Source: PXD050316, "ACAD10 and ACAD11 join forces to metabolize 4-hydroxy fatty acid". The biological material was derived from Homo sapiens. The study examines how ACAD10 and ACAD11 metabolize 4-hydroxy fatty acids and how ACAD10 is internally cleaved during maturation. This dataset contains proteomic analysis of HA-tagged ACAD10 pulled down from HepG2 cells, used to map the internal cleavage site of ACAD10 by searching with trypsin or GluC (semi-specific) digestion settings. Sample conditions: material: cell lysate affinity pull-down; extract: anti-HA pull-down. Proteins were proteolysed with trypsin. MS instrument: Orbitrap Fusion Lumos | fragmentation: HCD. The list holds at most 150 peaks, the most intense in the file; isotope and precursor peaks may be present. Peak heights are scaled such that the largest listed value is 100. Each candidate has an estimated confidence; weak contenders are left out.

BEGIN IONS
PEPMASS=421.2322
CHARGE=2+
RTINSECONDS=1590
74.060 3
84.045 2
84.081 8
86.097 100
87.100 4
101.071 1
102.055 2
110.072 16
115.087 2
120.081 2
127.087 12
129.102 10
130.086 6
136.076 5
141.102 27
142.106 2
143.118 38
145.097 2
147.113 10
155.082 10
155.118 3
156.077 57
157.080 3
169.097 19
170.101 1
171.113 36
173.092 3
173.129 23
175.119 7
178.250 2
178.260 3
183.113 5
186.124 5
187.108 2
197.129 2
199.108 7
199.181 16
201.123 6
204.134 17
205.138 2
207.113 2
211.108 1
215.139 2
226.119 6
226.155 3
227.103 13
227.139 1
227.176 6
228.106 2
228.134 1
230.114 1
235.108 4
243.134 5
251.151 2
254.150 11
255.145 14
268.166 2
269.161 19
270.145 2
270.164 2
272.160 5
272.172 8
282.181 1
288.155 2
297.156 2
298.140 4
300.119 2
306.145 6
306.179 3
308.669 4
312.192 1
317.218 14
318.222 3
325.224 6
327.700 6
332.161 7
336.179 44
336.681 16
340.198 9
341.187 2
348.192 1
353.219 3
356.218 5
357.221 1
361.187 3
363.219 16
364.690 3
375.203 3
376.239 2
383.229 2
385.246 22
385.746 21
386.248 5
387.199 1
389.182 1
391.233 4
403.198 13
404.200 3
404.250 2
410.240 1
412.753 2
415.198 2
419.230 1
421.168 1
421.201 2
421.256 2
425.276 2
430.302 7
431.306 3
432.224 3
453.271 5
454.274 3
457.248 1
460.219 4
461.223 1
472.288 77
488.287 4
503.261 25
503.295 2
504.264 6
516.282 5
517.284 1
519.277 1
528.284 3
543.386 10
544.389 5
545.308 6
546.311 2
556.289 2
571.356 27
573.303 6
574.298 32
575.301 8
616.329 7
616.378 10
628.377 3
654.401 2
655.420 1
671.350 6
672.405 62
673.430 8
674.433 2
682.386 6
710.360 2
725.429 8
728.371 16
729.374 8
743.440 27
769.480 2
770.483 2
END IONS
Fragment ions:
156.077	y1 +H
269.161	y2 +L
340.198	y3 +A
503.261	y4 +Y
574.298	y5 +A
671.350	y6 +P
336.179	y6++
728.371	y7 +G
364.690	y7++
171.113	b2 +IG
268.166	b3 +P
573.303	b6 +AYA
251.151	y2-H2O
143.118	a2
545.308	a6
226.119	int GPA
306.145	int AYA
332.161	int PAY
348.192	int YAL
389.182	int GPAY
403.198	int PAYA
419.230	int AYAL
516.282	int PAYAL
86.097	imm. L/I
110.072	imm. H
136.076	imm. Y
87.100	imm. L/I iso1
157.080	y1 iso1
270.164	y2 iso1
336.681	y6++ iso1
404.200	int PAYA iso1
504.264	y4 iso1
517.284	int PAYAL iso1
546.311	a6 iso1
575.301	y5 iso1
729.374	y7 iso1
Match: IGPAYALH
Match probability: 99%
Modified residues: none
Precursor error: +0.5 ppm
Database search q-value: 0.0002
Organism: Homo sapiens
Peptide ends: one end was not made by the enzyme